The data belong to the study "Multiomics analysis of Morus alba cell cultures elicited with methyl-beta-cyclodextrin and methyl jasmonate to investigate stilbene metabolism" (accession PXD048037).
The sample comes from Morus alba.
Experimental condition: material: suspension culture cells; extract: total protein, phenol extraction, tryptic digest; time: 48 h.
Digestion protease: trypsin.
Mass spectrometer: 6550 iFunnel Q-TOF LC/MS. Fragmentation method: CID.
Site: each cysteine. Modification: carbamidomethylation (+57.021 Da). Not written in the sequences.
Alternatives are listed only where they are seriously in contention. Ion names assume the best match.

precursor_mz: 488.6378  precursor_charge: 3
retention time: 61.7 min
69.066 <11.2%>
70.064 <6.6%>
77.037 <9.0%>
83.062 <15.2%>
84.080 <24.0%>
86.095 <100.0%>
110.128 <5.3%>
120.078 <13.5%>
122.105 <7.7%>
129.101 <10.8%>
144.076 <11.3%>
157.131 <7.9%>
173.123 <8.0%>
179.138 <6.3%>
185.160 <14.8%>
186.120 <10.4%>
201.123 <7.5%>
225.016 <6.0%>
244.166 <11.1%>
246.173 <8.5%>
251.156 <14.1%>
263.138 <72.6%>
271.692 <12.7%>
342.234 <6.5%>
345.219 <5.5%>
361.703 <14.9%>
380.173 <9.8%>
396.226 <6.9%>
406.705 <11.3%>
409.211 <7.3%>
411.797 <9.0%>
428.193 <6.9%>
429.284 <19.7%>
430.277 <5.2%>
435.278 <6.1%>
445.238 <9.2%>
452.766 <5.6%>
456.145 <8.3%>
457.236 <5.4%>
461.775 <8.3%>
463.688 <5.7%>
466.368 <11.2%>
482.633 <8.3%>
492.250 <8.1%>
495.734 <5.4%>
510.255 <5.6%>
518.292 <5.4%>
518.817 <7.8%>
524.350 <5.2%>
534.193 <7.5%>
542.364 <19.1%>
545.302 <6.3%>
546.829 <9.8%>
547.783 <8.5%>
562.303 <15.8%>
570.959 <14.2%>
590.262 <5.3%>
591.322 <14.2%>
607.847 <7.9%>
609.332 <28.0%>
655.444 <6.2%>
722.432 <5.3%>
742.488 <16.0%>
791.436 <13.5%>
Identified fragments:
m/z 244.166: y2
m/z 429.284: y4
m/z 542.364: y5
m/z 655.444: y6
m/z 742.488: y7
m/z 609.332: b6
m/z 722.432: b7
m/z 461.775: b9 2+
m/z 546.829: b11 2+
m/z 129.101: y1-H2O
m/z 492.250: b5-H2O
m/z 591.322: b6-H2O
m/z 791.436: b8-H2O
m/z 396.226: b8-H2O 2+
m/z 452.766: b9-H2O 2+
m/z 482.633: p-H2O 3+
m/z 70.064: immonium P
m/z 84.080: immonium K-NH3
m/z 86.095: immonium L/I
Sequences that fit:
1) HISATVLSLLGKPK [almost certain]
Modified residues: none
Molecular formula: C67H118N18O18
Error: +3.0 ppm
Backbone bonds with an ion: 7 of 13
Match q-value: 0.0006
Observed mass: 1462.892 Da
Residues the ladder does not order: H1-V6, P13-K14